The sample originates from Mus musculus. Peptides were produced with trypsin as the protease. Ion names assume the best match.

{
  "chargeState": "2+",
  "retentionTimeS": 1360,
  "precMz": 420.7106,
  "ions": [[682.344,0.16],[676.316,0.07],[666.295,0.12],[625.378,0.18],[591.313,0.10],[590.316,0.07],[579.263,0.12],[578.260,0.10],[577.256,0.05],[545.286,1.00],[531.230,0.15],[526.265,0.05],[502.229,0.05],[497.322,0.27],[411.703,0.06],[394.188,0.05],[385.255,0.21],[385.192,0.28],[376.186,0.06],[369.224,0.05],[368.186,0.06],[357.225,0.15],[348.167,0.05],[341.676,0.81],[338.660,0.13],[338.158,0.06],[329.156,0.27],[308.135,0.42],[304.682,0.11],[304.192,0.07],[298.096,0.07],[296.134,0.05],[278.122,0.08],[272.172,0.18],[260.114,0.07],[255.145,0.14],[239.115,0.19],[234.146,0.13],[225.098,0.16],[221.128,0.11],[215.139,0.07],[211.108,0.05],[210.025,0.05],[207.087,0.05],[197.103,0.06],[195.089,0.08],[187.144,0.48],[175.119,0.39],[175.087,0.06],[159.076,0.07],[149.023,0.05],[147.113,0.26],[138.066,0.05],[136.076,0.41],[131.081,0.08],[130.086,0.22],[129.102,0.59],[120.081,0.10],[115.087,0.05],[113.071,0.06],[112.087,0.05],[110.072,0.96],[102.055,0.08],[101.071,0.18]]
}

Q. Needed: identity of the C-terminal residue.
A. Arginine, written R.

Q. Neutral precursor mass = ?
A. It is 839.407 Da, since (m/z − 1.00728) × 2 gives that value.

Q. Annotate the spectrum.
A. 175.119 [y1]; 272.172 [y2]; 385.255 [y3]; 545.286 [y4]; 682.344 [y5]; 341.676 [y5^2]; 385.192 [y6^2]; 159.076 [b2]; 296.134 [b3]; 666.295 [b6]; 255.145 [y2-17]; 376.186 [y6-18^2]; 278.122 [b3-18]; 131.081 [a2]; 411.703 [precursor-18^2]; 197.103 [int SH-28]; 207.087 [int SH-18]; 225.098 [int SH]; 298.096 [int HC(+57.02)]; 110.072 [Imm-H]; 112.087 [Imm-R-17]

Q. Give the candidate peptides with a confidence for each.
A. ASHC(+57.02)LPR - very strong, 99%

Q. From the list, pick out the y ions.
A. y1, y2, y3, y4, y5 and y6.